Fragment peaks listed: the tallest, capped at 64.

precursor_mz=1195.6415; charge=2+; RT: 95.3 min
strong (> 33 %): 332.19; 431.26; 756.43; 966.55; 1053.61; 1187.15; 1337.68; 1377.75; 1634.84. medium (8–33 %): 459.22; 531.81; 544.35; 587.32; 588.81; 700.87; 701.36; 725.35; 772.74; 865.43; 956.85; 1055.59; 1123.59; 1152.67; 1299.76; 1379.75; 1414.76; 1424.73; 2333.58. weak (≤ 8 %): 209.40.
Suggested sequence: KNTDKNYLNFVSPLPDIVGQK (prob. 0.99)
Mods: none
Molecular formula: C108H172N28O33
Mass error: +1.8 ppm
Intensity explained: 70%
Cleavages seen: 10 of 20
From protein: Zinc finger protein 281 (ZNF281, Q9Y2X9)
Residues: 473-493
Protein's organism: Homo sapiens
Measured neutral mass: 2389.268 Da
Fragment matches:
mz,ion
332.19,y3
431.26,y4
459.22,b4
544.35,y5
587.32,b5
701.36,b6
756.43,y7
966.55,y9
1053.61,y10
1152.67,y11
1187.15,p-NH3^2
1337.68,b11
1424.73,b12
1634.84,b14

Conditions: Source organism: Homo sapiens. The sample: treatment: SP1 motif DNA; method: label-free; reduction/alkylation: TCEP and MMTS. The protease used was trypsin. Precursor fragmentation: HCD.